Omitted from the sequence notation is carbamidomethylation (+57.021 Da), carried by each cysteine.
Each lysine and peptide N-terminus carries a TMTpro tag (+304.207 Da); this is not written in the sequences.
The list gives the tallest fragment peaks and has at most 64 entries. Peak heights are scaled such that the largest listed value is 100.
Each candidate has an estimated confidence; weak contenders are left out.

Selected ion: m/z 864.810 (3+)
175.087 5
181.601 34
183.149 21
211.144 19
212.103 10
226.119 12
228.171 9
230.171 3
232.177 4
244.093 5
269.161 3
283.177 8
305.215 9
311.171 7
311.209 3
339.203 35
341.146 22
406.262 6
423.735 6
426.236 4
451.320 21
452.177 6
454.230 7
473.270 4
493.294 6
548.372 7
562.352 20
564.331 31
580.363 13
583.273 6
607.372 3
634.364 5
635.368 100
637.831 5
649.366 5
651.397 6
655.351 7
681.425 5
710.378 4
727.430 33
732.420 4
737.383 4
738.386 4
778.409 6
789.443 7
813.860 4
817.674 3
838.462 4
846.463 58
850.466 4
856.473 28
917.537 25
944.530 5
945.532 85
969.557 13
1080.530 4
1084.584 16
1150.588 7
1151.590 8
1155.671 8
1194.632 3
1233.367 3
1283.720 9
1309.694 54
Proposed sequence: TSAAPGGVPLQPQDLEFT(fo)K, probability 90%
Modified residues: formylation on T18; Elemental formula: C104[13C]14H188N24[15N]4O36; Intensity explained: 80%; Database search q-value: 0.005; Source protein: Cytochrome b-c1 complex subunit 2, mitochondrial (Uqcrc2, Q9DB77); Order not fixed by the main ion series: P9-L10, P12-Q13
Annotation:
mz,ion
635.37,b4
945.53,b8
846.46,b7
1309.69,y8
339.20,PLQ internal
727.43,y3
564.33,b3
856.47,y4
917.54,a8
341.15,PQD internal
183.15,PL-CO internal
451.32,y1
562.35,y2-H2O
211.14,PL internal
1084.58,y6
969.56,y5
580.36,y2
226.12,QP internal
212.10,PGG internal
1283.72,b11
305.22,cleaved tag
1155.67,b10
454.23,PQDL internal
789.44,b6
311.17,PGGV internal
655.35,y8++
406.26,b1
583.27,PQDLE internal
493.29,b2
244.09,QD internal
838.46,y4-H2O
732.42,b5
710.38,y9-H2O++
1194.63,y7-H2O
607.37,a4

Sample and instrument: Sampled organism(s): Mus musculus. The sample: multiplex: pooled TMTpro-16plex channels of mixed experimental conditions. The enzyme used for digestion was trypsin. Acquired on Orbitrap Eclipse with HCD.